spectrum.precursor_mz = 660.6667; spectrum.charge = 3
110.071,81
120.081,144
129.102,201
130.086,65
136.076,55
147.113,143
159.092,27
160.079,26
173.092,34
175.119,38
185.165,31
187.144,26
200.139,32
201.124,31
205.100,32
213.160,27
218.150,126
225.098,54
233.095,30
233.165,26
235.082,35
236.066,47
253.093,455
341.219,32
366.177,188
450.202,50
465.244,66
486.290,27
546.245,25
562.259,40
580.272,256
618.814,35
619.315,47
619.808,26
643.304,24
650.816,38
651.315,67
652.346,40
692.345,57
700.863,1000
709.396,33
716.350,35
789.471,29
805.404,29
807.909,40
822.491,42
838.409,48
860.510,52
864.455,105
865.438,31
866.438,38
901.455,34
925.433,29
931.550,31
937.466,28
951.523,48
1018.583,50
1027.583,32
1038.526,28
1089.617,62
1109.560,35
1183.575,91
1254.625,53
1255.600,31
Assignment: DHIVDPRDNILIECEAK (very high)
Molecular formula: C84H138N24O29S | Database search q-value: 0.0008 | Precursor neutral mass: 1978.978 Da | Residues the ladder does not order: D1-H2, P6-E13, C14-E15
Identified fragments: 110.071 [immonium H]; 129.102 [y1-H2O]; 130.086 [y1-NH3]; 147.113 [y1]; 185.165 [internal IV-CO]; 200.139 [y2-H2O]; 201.124 [y2-NH3]; 213.160 [internal IV]; 218.150 [y2]; 225.098 [a2]; 235.082 [b2-H2O]; 253.093 [b2]; 341.219 [internal NIL]; 366.177 [b3]; 450.202 [y4]; 465.244 [b4]; 562.259 [b5-H2O]; 580.272 [b5]; 692.345 [y12-NH3 2+]; 700.863 [y12 2+]; 709.396 [internal PRDNIL]; 807.909 [y14 2+]; 864.455 [y15 2+]

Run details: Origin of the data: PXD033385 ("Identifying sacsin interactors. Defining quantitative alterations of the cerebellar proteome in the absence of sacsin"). Organisms in this study: Homo sapiens and Mus musculus. Recorded for this sample: strain: C57BL/6; material: cerebellum; genotype: wild type; extract: whole tissue lysate (8 M urea); method: Orbitrap Exploris 480. The digesting enzyme was trypsin. MS2 fragmentation method: HCD.